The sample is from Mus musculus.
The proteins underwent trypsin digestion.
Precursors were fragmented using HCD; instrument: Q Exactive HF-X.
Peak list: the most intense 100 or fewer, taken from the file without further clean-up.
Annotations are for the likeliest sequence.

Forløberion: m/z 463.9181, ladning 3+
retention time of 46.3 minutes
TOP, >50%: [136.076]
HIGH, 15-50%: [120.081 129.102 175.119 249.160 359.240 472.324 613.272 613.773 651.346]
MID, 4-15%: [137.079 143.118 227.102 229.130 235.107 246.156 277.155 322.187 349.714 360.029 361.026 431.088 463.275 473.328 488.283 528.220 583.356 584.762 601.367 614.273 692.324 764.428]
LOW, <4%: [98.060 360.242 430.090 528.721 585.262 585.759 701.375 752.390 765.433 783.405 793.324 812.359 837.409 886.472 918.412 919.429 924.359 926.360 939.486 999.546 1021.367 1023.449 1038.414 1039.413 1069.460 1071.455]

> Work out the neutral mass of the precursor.
That works out to 1388.732 Da: (m/z − 1.00728) × 3.

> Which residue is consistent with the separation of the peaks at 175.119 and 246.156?
The residue matching the gap of 71.037 is alanine (A), residue mass 71.037.

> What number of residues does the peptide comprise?
12 residues long.

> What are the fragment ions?
120.081: imm F; 175.119: y1; 229.130: y2-NH3; 235.107: a2; 246.156: y2; 349.714: y6++; 359.240: y3; 360.242: y3 M+1; 472.324: y4; 473.328: y4 M+1; 583.356: y5-H2O; 601.367: y5; 692.324: b6; 999.546: y9

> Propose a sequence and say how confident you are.
  FDKSVDPEIIAR (near certain)